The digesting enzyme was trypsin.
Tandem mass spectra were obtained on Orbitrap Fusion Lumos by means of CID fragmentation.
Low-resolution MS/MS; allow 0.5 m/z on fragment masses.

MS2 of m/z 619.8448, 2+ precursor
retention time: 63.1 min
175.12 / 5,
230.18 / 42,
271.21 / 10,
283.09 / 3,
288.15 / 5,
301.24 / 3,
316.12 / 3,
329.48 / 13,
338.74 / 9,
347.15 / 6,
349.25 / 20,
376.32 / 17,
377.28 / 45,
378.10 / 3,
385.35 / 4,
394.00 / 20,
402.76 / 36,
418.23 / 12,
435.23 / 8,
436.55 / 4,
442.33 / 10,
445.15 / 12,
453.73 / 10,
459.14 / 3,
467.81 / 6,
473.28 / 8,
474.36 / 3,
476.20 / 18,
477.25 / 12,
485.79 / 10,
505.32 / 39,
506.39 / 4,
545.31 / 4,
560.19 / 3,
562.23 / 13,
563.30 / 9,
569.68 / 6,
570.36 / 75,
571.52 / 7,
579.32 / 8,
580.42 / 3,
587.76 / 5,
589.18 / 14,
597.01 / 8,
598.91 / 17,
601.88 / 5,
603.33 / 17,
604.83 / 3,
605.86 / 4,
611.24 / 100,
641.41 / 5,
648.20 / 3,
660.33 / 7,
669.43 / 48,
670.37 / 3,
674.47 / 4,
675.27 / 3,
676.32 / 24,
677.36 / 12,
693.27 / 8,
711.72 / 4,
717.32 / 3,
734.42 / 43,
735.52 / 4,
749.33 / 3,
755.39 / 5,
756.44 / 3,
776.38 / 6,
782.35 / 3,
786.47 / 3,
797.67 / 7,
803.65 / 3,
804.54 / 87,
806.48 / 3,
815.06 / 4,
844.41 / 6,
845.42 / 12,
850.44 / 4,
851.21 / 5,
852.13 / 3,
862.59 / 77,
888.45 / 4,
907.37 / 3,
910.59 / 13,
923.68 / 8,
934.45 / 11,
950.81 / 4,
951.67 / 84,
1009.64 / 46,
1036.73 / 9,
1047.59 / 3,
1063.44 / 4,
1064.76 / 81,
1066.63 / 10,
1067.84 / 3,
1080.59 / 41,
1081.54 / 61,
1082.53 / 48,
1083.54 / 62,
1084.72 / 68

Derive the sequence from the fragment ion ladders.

Precursor m/z = 619.8448, charge = 2+, neutral mass = 1237.675 Da.

Reading the y ions from the C-terminus, with water plus a proton (19.018) as the start:
y1 175.12: +156.10 = R
y2 288.15: +113.03 = L/I
y3 435.23: +147.08 = F
y(n) 734.42: +299.19 = possibly L/I + W (order not shown)
y(n) 862.59: +128.17 = Q
From the last y ion to the whole peptide (MH+): 376.09 = F with the terminal +229.16

b series, read from the N-terminus, beginning at a proton (1.007):
b1 377.28: +376.27 = F with the terminal +229.16
b2 505.32: +128.04 = Q
b3 562.23: +56.91 = G
b4 676.32: +114.09 = N
b5 804.54: +128.22 = Q
b6 951.67: +147.13 = F
b7 1064.76: +113.09 = L/I
Last b ion to MH+ minus water: 155.91 = R

matched_peptide = [TMT6plex]-FQGNQFLR; calculated_mass = 1237.677 Da. The masses do not tell L from I, so that choice is not read from the ladders.

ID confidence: very strong, 99%
Annotated peaks: 175.12 [y1+]; 288.15 [y2+]; 435.23 [y3+]; 734.42 [y6+]; 862.59 [y7+]; 377.28 [b1+]; 505.32 [b2+]; 562.23 [b3+]; 676.32 [b4+]; 804.54 [b5+]; 951.67 [b6+]; 1064.76 [b7+]; 271.21 [y2-NH3+]; 418.23 [y3-NH3+]; 845.42 [y7-NH3+]; 786.47 [b5-H2O+]; 934.45 [b6-NH3+]; 1047.59 [b7-NH3+]; 349.25 [a1+]; 611.24 [precursor-H2O++]; 378.10 [b1+ isotope]; 506.39 [b2+ isotope]; 735.52 [y6+ isotope]